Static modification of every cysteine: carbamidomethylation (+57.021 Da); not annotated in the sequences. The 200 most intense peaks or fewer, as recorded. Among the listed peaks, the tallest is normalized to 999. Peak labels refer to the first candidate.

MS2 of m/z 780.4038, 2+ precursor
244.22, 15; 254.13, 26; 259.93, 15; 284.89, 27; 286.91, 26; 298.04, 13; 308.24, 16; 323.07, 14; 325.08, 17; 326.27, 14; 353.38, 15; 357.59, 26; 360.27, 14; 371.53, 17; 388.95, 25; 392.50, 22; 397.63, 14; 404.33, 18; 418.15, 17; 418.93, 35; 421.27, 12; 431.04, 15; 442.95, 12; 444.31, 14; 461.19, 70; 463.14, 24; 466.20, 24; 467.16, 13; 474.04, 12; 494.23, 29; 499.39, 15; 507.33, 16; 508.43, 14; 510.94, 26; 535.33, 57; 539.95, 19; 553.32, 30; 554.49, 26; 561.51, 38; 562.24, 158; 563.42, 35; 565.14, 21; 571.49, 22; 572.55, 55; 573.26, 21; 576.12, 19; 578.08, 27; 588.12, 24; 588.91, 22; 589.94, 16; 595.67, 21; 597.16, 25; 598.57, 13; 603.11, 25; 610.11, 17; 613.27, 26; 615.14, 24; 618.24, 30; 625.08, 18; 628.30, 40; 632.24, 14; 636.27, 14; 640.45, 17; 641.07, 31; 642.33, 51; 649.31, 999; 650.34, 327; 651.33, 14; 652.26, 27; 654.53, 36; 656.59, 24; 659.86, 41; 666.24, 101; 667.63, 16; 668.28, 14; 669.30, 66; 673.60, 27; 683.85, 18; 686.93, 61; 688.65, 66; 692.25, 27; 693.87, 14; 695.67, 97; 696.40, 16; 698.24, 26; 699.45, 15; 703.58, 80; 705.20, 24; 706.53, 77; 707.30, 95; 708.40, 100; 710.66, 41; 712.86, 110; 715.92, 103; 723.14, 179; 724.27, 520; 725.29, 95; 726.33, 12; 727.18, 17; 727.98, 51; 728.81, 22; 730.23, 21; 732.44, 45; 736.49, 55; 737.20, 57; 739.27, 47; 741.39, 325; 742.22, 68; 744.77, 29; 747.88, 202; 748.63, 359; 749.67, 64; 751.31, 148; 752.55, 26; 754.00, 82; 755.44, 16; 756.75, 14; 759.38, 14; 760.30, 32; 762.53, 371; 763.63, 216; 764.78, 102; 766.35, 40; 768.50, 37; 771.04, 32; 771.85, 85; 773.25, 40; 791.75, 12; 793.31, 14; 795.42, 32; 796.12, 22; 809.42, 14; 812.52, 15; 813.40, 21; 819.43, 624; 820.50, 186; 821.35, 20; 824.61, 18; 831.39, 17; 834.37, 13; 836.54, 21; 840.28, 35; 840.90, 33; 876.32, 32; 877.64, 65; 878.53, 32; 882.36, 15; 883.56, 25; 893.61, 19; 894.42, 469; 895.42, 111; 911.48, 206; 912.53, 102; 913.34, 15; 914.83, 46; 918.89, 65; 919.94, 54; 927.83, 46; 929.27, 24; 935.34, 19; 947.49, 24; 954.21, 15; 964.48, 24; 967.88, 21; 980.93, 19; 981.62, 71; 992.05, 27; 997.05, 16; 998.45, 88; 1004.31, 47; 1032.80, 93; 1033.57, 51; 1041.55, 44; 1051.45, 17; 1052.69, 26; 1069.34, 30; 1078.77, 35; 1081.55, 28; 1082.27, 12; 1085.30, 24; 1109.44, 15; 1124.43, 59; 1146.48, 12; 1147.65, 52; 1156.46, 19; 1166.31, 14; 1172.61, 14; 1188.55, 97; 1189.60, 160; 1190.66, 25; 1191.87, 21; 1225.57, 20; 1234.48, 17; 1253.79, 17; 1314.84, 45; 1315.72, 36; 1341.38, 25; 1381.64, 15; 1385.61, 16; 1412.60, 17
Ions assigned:
y4 461.19
y5 562.24
y6 649.31
y7 748.63
y8 819.43
y13++ 695.67
b6 642.33
b7 741.39
b9 911.48
b10 998.45
b7-NH3 724.27
b8-NH3 795.42
b9-NH3 894.42
b11-H2O 1081.55
y5 isotope 563.42
y6 isotope 650.34
b7-NH3 isotope 725.29
b7 isotope 742.22
y7 isotope 749.67
y8 isotope 820.50
b9-NH3 isotope 895.42
b9 isotope 912.53
Interpretation: GINENNVAVSTTNAR
Match probability: 0.99
PTMs: none | Precursor error: +14.8 ppm | Matched intensity: 43% | Bonds covered: 7 of 14 | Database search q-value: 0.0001 | Precursor neutral mass: 1558.793 Da

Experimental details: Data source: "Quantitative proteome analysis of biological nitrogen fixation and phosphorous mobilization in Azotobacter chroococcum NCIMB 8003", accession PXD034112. Recorded for this sample: organism: Azotobacter chroococcum; strain: NCIMB 8003; material: cells. Protease for the digest: trypsin. Fragmentation was carried out by CID, with Orbitrap Fusion as the instrument. Fragment m/z values are accurate only to about 0.5.